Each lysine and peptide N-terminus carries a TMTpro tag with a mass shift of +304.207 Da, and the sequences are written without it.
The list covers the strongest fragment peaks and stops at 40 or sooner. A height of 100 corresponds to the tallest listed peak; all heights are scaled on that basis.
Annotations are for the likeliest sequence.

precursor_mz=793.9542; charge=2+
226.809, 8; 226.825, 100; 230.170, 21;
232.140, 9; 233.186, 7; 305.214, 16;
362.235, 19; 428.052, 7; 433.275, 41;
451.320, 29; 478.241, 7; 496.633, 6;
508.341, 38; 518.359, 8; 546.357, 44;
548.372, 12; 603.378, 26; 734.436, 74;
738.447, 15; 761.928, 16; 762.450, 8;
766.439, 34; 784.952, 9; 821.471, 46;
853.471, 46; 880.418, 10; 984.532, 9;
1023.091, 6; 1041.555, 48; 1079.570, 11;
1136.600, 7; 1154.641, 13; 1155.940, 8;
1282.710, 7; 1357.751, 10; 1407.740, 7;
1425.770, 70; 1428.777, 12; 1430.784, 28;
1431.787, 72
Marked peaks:
tag ion	305.214
b1	362.235
b2	433.275
y1	451.320
y2	508.341
a3	518.359
b3	546.357
b4	603.378
y4	734.436
a5	738.447
b5	766.439
p-18^2	784.952
y5	821.471
b6	853.471
y6	984.532
y7	1041.555
b8	1079.570
b9	1136.600
y8	1154.641
Call: GAIGYSPEGK
How sure: almost certain
Elemental formula: C59[13C]14H117N13[15N]4O21
Bond coverage: 8 of 9
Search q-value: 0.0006
Protein's organism: Bdellovibrio bacteriovorus
Peptide ends: one end was not made by the enzyme

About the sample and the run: Protease for the digest: trypsin. The experiment used Orbitrap Fusion Lumos as its mass spectrometer.